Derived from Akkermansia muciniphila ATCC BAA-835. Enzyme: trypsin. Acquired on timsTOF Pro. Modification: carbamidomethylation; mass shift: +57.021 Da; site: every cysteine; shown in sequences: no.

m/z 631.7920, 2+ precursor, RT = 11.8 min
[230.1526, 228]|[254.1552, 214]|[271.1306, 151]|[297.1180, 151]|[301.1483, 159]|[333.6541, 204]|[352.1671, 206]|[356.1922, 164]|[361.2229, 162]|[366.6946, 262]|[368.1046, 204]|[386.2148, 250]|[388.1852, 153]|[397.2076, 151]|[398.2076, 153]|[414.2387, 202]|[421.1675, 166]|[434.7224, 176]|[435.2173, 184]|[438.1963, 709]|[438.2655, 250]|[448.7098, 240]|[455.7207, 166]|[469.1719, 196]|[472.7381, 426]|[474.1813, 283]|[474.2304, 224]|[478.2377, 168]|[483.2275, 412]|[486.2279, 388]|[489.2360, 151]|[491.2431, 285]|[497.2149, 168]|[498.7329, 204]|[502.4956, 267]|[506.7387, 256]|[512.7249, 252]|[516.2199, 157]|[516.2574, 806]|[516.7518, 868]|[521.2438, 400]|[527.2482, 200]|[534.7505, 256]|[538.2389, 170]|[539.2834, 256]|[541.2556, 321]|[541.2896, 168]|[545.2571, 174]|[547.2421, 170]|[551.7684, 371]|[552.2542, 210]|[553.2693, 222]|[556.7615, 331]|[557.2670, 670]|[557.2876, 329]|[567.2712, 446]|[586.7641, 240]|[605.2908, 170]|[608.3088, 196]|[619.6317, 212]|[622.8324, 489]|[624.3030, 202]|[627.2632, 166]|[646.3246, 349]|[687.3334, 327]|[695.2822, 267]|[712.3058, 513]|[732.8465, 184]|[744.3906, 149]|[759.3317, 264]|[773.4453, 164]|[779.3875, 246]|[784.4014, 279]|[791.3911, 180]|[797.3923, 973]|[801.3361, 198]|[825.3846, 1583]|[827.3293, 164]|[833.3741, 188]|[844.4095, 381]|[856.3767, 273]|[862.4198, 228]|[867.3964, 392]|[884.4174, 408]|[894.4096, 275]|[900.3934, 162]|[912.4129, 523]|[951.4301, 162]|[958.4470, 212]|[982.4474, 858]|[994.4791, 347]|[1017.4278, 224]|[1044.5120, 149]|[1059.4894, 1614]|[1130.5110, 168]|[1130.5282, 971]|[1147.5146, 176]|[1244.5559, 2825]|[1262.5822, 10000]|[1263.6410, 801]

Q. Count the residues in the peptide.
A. 11 amino acid residues.

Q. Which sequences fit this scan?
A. {"MHKEEGLSFAN": 0.99}

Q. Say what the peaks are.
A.
1262.5822: precursor
1059.4894: b(9)
825.3846: b(7)
797.3923: a(7)
1130.5282: b(10)
438.1963: y(4)
557.2670: y(10)-H2O++
912.4129: b(8)
712.3058: b(6)
521.2438: b(9)-H2O++
994.4791: y(9)
556.7615: b(10)-H2O++
894.4096: b(8)-H2O
695.2822: b(6)-NH3
608.3088: y(6)
421.1675: y(4)-NH3
489.2360: y(9)-NH3++

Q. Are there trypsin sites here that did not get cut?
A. The sequence shows 1: after K3.

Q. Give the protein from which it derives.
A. Glucosamine-6-phosphate deaminase (nagB, B2UN29), residues 110 to 120.

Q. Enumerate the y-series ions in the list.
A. y4, y6 and y9.

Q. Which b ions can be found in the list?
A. b6, b7, b8, b9 and b10.